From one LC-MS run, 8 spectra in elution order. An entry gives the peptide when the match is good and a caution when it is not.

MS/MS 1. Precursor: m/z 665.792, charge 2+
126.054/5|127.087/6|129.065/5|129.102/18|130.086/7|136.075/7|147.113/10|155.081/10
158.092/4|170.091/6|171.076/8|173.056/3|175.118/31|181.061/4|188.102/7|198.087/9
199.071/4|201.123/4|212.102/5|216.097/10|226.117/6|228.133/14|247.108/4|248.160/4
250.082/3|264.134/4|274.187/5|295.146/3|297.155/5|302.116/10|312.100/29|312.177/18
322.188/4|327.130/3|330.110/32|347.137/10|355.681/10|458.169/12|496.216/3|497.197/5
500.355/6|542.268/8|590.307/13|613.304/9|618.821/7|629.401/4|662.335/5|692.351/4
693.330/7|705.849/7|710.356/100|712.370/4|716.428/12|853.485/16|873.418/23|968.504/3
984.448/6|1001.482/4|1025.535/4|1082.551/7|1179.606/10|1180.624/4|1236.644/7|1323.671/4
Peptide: C[+39.9949]SVQYPATEHR
P(correct): 0.70
Neutral mass: 1329.569 Da
Peaks accounted for: [(175.118, "y1"), (312.177, "y2"), (542.268, "y4"), (613.304, "y5"), (710.356, "y6"), (355.681, "y6++"), (873.418, "y7"), (1001.482, "y8"), (330.110, "b3"), (458.169, "b4"), (158.092, "y1-NH3"), (692.351, "y6-H2O"), (693.330, "y6-NH3"), (984.448, "y8-NH3"), (312.100, "b3-H2O"), (302.116, "a3"), (228.133, "internal VQ"), (136.075, "Imm-Y")]

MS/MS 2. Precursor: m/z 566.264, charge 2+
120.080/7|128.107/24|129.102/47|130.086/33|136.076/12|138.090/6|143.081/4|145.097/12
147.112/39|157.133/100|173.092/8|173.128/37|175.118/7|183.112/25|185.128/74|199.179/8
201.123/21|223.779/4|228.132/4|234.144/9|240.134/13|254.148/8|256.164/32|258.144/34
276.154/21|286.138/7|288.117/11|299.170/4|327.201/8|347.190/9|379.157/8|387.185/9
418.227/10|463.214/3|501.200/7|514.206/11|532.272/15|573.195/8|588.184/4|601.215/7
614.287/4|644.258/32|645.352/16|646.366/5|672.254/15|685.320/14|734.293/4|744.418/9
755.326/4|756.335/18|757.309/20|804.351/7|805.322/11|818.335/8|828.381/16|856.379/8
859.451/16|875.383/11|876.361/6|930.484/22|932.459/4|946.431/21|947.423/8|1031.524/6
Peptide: ALAAAGYDVEK with an aluminium ion in place of three protons (+23.958 Da) (unlocalised)
P(correct): 0.90
Neutral mass: 1130.513 Da
Peaks accounted for: [(147.112, "y1"), (276.154, "y2"), (514.206, "y4"), (734.293, "y6"), (805.322, "y7"), (876.361, "y8"), (185.128, "b2"), (256.164, "b3"), (327.201, "b4"), (757.309, "b8"), (856.379, "b9"), (129.102, "y1-H2O"), (130.086, "y1-NH3"), (258.144, "y2-H2O"), (157.133, "a2"), (828.381, "a9"), (143.081, "internal AA"), (136.076, "Imm-Y")]

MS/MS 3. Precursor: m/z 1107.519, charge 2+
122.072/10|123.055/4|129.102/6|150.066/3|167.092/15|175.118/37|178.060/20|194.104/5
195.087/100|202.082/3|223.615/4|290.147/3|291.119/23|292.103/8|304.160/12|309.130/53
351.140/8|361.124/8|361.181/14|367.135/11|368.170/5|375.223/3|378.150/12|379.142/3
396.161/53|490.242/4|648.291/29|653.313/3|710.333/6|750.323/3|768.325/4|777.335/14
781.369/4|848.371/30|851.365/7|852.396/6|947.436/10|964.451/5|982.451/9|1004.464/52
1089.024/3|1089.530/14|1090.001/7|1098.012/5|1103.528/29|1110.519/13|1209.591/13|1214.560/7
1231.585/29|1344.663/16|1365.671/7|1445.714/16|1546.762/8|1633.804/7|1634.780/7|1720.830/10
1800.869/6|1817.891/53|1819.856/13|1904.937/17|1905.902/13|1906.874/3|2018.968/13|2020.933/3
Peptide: GHNSPSSTTLQVGVAEGTEADR picked at isotope +1
P(correct): 0.99
Modifications: none
Neutral mass: 2213.023 Da (M+1 peak)
Peaks accounted for: [(175.118, "y1"), (290.147, "y2"), (361.181, "y3"), (648.291, "y6"), (777.335, "y7"), (848.371, "y8"), (947.436, "y9"), (1004.464, "y10"), (1103.528, "y11"), (1231.585, "y12"), (1344.663, "y13"), (1445.714, "y14"), (1546.762, "y15"), (1633.804, "y16"), (1720.830, "y17"), (1817.891, "y18"), (1904.937, "y19"), (2018.968, "y20"), (195.087, "b2"), (309.130, "b3"), (396.161, "b4"), (768.325, "b8"), (982.451, "b10"), (1110.519, "b11"), (1209.591, "b12"), (1365.671, "b14"), (1214.560, "y12-NH3"), (852.396, "y17-NH3++"), (1800.869, "y18-NH3"), (291.119, "b3-H2O"), (292.103, "b3-NH3"), (378.150, "b4-H2O"), (750.323, "b8-H2O"), (851.365, "b9-H2O"), (964.451, "b10-H2O"), (1905.902, "b20-H2O"), (1906.874, "b20-NH3"), (2020.933, "b21-H2O"), (167.092, "a2"), (1098.012, "precursor-H2O++"), (202.082, "internal NS")]

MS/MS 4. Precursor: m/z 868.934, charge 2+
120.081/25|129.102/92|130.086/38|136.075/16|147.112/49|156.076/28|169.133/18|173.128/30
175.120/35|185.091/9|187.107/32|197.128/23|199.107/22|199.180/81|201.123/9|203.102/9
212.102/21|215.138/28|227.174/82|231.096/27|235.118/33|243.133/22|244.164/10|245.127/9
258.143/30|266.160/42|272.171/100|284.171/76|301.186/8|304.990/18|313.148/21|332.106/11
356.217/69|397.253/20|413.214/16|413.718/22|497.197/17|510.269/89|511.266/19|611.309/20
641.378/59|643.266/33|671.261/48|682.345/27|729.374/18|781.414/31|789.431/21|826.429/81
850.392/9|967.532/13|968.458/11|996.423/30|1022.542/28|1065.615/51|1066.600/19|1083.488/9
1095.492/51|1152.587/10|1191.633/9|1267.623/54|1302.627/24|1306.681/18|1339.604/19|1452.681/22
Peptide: TETSDHPEVVPFLHK picked at isotope +1
P(correct): 0.99
Modifications: none
Neutral mass: 1735.853 Da (M+1 peak)
Peaks accounted for: [(147.112, "y1"), (284.171, "y2"), (397.253, "y3"), (641.378, "y5"), (1065.615, "y9"), (231.096, "b2"), (671.261, "b6"), (996.423, "b9"), (1095.492, "b10"), (1339.604, "b12"), (1452.681, "b13"), (129.102, "y1-H2O"), (130.086, "y1-NH3"), (266.160, "y2-H2O"), (203.102, "a2"), (643.266, "a6"), (120.081, "Imm-F")]

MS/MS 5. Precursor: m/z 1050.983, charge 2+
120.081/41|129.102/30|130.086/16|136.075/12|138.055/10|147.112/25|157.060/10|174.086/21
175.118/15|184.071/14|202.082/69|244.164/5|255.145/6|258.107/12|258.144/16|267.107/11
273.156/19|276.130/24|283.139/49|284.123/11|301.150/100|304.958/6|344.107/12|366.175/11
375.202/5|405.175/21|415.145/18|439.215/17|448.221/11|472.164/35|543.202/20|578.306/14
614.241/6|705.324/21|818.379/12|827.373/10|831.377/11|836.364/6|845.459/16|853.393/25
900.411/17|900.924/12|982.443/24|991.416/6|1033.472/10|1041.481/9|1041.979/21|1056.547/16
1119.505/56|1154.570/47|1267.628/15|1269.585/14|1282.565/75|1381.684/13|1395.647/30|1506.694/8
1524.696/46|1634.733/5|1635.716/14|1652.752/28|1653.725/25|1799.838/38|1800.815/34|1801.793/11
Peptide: NSVFQEIYHEREEYEK picked at isotope +1
P(correct): 0.99
Modifications: none
Neutral mass: 2099.951 Da (M+1 peak)
Peaks accounted for: [(147.112, "y1"), (439.215, "y3"), (853.393, "y6"), (982.443, "y7"), (1119.505, "y8"), (1282.565, "y9"), (1395.647, "y10"), (1524.696, "y11"), (1652.752, "y12"), (1799.838, "y13"), (900.411, "y13++"), (202.082, "b2"), (301.150, "b3"), (448.221, "b4"), (705.324, "b6"), (831.377, "b13++"), (129.102, "y1-H2O"), (130.086, "y1-NH3"), (258.144, "y2-H2O"), (1506.694, "y11-H2O"), (1634.733, "y12-H2O"), (1635.716, "y12-NH3"), (184.071, "b2-H2O"), (283.139, "b3-H2O"), (284.123, "b3-NH3"), (174.086, "a2"), (273.156, "a3"), (1041.481, "precursor-H2O++"), (1041.979, "precursor-NH3++"), (258.107, "internal QE"), (267.107, "internal HE"), (375.202, "internal VFQ"), (405.175, "internal FQE"), (120.081, "Imm-F"), (136.075, "Imm-Y")]

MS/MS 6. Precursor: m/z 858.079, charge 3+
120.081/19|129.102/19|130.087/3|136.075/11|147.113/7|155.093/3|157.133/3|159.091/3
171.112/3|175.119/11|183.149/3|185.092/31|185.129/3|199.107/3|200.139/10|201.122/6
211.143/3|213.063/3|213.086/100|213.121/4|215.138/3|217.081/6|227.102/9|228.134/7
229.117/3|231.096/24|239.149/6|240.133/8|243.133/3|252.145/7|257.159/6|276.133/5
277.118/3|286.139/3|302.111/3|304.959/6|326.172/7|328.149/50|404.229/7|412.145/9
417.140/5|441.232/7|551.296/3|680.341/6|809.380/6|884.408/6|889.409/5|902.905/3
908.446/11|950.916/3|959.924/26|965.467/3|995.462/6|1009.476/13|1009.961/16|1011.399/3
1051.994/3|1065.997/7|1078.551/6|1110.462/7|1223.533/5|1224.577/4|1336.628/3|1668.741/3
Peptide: KQFFEEVGIETDEDHNVLLPDP picked at isotope +1
P(correct): 0.99
Modifications: none
Neutral mass: 2571.215 Da (M+1 peak)
Peaks accounted for: [(231.096, "y2"), (328.149, "y3"), (441.232, "y4"), (257.159, "b2"), (404.229, "b3"), (551.296, "b4"), (680.341, "b5"), (809.380, "b6"), (908.446, "b7"), (965.467, "b8"), (1078.551, "b9"), (902.905, "b15++"), (959.924, "b16++"), (1065.997, "b18++"), (213.086, "y2-H2O"), (239.149, "b2-H2O"), (240.133, "b2-NH3"), (950.916, "b16-H2O++"), (171.112, "internal GI"), (183.149, "internal LP-CO"), (201.122, "internal EV-CO"), (211.143, "internal LP"), (215.138, "internal IE-CO"), (217.081, "internal TD"), (229.117, "internal EV"), (243.133, "internal IE"), (276.133, "internal QF"), (277.118, "internal FE"), (286.139, "internal EVG"), (326.172, "internal LPD")]

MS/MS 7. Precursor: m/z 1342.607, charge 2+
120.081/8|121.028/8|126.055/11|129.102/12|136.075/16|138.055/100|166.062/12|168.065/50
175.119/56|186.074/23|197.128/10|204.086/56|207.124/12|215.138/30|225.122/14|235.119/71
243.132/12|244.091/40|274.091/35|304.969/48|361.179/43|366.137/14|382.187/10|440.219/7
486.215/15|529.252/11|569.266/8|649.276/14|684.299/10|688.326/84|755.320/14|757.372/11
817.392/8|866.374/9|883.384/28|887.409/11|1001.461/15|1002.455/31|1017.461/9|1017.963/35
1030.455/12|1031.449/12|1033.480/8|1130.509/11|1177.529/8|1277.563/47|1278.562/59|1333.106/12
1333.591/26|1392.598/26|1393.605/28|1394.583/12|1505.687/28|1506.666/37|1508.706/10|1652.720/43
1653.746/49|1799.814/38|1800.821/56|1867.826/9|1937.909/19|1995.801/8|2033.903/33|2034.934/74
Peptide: EIENYPHFFLDFENAQPTEGER picked at isotope +2
P(correct): 0.99
Modifications: none
Neutral mass: 2683.199 Da (M+2 peak)
Peaks accounted for: [(175.119, "y1"), (361.179, "y3"), (688.326, "y6"), (887.409, "y8"), (1001.461, "y9"), (1130.509, "y10"), (1277.563, "y11"), (1392.598, "y12"), (1505.687, "y13"), (1652.720, "y14"), (1799.814, "y15"), (2033.903, "y17"), (1017.461, "y17++"), (243.132, "b2"), (486.215, "b4"), (649.276, "b5"), (883.384, "b7"), (1030.455, "b8"), (1177.529, "b9"), (225.122, "b2-H2O"), (866.374, "b7-NH3"), (215.138, "a2"), (1002.455, "a8"), (1333.106, "precursor-NH3++"), (382.187, "internal PHF"), (529.252, "internal PHFF"), (120.081, "Imm-F"), (136.075, "Imm-Y"), (1017.963, "y17++ isotope"), (1031.449, "b8 isotope"), (1278.562, "y11 isotope"), (1393.605, "y12 isotope"), (1800.821, "y15 isotope")]

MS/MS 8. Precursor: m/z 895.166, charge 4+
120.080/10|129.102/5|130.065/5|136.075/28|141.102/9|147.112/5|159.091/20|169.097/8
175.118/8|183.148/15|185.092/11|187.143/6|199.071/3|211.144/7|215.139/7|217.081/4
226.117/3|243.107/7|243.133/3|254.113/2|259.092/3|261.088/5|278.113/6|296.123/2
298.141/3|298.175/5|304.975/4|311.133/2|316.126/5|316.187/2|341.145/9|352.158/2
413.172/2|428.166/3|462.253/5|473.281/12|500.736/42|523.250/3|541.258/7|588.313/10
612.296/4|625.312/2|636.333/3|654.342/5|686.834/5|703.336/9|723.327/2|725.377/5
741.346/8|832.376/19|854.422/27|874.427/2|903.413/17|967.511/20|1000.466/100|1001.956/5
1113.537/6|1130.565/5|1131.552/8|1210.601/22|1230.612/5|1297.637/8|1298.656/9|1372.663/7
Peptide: IPQDSIAEIYNQWEEQGM[+15.9949]ESPLPAEDDNAIR picked at isotope +3
P(correct): 0.85
Modifications: oxidation on M18
Neutral mass: 3576.635 Da (M+3 peak)
Peaks accounted for: [(175.118, "y1"), (473.281, "y4"), (588.313, "y5"), (703.336, "y6"), (832.376, "y7"), (903.413, "y8"), (1000.466, "y9"), (500.736, "y9++"), (1113.537, "y10"), (1210.601, "y11"), (1297.637, "y12"), (211.144, "b2"), (541.258, "b5"), (654.342, "b6"), (725.377, "b7"), (854.422, "b8"), (967.511, "b9"), (1130.565, "b10"), (1372.663, "b12"), (523.250, "b5-H2O"), (636.333, "b6-H2O"), (183.148, "a2"), (141.102, "internal PA-CO"), (169.097, "internal PA"), (185.092, "internal SP"), (199.071, "internal ES-H2O"), (215.139, "internal EI-CO"), (217.081, "internal ES"), (226.117, "internal PQ"), (243.107, "internal NQ"), (243.133, "internal EI"), (259.092, "internal EE"), (278.113, "internal YN"), (298.141, "internal PAE"), (298.175, "internal SPL"), (316.126, "internal WE"), (341.145, "internal PQD"), (612.296, "internal PQDSIA"), (136.075, "Imm-Y"), (159.091, "Imm-W")]

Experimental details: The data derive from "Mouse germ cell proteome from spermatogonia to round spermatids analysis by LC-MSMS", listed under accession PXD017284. The sample originates from Mus musculus. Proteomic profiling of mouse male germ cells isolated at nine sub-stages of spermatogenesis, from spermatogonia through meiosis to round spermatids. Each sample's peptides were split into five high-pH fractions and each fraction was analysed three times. Sample conditions: material: male germ cells; fraction: fraction 1. The protease here was trypsin. The instrument was Q Exactive HF, and the fragmentation method was HCD.